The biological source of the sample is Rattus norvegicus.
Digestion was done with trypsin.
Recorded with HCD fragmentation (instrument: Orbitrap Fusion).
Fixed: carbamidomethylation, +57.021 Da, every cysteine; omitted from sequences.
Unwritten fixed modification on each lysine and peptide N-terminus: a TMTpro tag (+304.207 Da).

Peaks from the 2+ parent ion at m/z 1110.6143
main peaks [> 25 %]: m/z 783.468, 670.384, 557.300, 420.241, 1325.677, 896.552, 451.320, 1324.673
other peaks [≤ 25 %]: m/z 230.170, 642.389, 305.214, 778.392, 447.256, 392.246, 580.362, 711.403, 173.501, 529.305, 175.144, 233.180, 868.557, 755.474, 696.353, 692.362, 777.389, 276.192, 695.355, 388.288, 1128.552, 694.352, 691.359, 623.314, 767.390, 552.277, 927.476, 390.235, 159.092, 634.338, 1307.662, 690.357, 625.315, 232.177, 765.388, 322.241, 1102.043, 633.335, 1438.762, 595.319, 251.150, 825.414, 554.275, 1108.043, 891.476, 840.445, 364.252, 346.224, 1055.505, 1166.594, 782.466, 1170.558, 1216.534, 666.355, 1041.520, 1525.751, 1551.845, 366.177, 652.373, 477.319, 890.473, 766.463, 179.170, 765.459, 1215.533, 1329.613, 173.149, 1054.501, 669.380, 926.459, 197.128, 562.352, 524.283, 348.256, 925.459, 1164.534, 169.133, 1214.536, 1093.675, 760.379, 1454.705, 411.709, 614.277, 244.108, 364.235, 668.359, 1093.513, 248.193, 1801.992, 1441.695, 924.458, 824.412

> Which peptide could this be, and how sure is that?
{"DHLLIPVSNSEMEK": 0.99}

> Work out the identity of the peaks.
169.133 [internal PV-CO] | 197.128 [internal PV] | 251.150 [internal HL] | 305.214 [intact tag] | 364.235 [internal HLL] | 392.246 [a1] | 420.241 [b1] | 451.320 [y1] | 477.319 [internal HLLI] | 529.305 [a2] | 557.300 [b2] | 562.352 [y2-H2O] | 580.362 [y2] | 614.277 [internal PVSNSE] | 642.389 [a3] | 652.373 [b3-H2O] | 670.384 [b3] | 711.403 [y3] | 755.474 [a4] | 765.459 [b4-H2O] | 783.468 [b4] | 840.445 [y4] | 868.557 [a5] | 896.552 [b5] | 927.476 [y5] | 1041.520 [y6] | 1128.552 [y7] | 1324.673 [y9] | 1325.677 [y9+i]

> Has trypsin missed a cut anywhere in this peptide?
None.

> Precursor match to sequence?
The calculated m/z is 1110.6131, so the error is +1.1 ppm.

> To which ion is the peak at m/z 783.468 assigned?
The signal at m/z 783.468 is annotated b4: the first 4 residues (DHLL), charge 1+.

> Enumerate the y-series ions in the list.
y1, y2, y3, y4, y5, y6, y7 and y9.